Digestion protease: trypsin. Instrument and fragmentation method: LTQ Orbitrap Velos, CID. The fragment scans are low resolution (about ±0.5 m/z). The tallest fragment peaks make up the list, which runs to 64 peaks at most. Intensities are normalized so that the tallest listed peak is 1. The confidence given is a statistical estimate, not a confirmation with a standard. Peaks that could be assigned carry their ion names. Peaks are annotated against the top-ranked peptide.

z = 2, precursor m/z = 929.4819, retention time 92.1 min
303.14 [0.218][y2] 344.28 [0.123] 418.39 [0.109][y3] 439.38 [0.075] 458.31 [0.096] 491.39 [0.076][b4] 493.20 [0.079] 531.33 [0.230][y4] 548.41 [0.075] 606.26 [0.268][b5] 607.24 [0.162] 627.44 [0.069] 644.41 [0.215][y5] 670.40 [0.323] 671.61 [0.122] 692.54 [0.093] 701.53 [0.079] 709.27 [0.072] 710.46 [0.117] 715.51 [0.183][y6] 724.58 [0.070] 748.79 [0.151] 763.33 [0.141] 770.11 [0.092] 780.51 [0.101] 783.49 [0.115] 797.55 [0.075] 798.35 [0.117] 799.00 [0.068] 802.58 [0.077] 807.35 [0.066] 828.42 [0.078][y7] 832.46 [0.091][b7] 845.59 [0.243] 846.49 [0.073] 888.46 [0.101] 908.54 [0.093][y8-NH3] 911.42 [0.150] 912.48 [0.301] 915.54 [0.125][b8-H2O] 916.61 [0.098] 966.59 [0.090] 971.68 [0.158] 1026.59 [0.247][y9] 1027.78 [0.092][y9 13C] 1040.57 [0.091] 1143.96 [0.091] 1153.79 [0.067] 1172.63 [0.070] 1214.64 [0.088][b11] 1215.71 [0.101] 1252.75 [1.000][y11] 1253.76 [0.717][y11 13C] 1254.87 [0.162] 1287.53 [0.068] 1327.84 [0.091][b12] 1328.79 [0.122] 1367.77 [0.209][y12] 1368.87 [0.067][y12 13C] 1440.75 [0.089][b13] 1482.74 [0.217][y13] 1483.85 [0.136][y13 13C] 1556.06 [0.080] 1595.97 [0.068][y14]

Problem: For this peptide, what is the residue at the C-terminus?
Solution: Arginine, symbol R.

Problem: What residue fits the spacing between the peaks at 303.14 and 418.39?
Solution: Delta = 115.25; match: aspartate (D) (residue mass 115.03).

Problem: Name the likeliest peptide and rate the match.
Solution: YVIDDPETPLALLDQR
Confidence: confident, 99%

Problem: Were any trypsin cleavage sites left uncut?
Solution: Zero.

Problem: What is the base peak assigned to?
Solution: m/z 1252.75 is labelled y11, which refers to the last 11 residues (PETPLALLDQR), charge 1+.

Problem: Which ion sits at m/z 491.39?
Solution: The ion b4 gives the peak at m/z 491.39; it corresponds to the first 4 residues (YVID), charge 1+.